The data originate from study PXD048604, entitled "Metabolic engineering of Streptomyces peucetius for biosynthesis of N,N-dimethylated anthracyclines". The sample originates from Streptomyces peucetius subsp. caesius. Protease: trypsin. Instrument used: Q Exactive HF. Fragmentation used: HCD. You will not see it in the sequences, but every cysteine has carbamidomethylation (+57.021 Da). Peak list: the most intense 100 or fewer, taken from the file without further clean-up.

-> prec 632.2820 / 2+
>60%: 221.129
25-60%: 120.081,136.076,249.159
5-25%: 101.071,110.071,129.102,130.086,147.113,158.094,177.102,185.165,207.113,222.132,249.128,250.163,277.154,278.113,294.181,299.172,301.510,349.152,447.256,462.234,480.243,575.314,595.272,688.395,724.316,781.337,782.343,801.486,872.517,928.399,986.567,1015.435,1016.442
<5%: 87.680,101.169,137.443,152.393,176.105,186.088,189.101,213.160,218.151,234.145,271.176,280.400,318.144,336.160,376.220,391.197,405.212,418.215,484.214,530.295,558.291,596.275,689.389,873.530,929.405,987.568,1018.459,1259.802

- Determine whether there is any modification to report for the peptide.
  Yes, the following: deamidation on N7.

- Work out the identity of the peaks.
  147.11 (y1 +K), 294.18 (y2 +F), 480.24 (y4 +GE), 595.27 (y5 +N(+0.98)), 724.32 (y6 +E), 781.34 (y7 +G), 928.40 (y8 +F), 1015.44 (y9 +S), 249.13 (b2 +TF), 336.16 (b3 +S), 129.10 (y1-H2O), 130.09 (y1-NH3), 277.15 (y2-NH3), 405.21 (y3-H2O), 462.23 (y4-H2O), 318.14 (b3-H2O), 221.13 (a2), 120.08 (imm. F), 222.13 (a2 M+1), 596.28 (y5 M+1), 782.34 (y7 M+1), 929.41 (y8 M+1), 1016.44 (y9 M+1)

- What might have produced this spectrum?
  TFSFGEN(+0.98)GEFK
Probability correct: 99%
Competing matches: nothing close

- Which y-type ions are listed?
  y1, y2, y4, y5, y6, y7, y8 and y9.

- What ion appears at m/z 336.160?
  m/z 336.160: b3, the first 3 residues (TFS), charge 1+.

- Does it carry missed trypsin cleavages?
  No missed cleavages.

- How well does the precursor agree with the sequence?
  Error +3.1 ppm vs. calculated m/z 632.2800.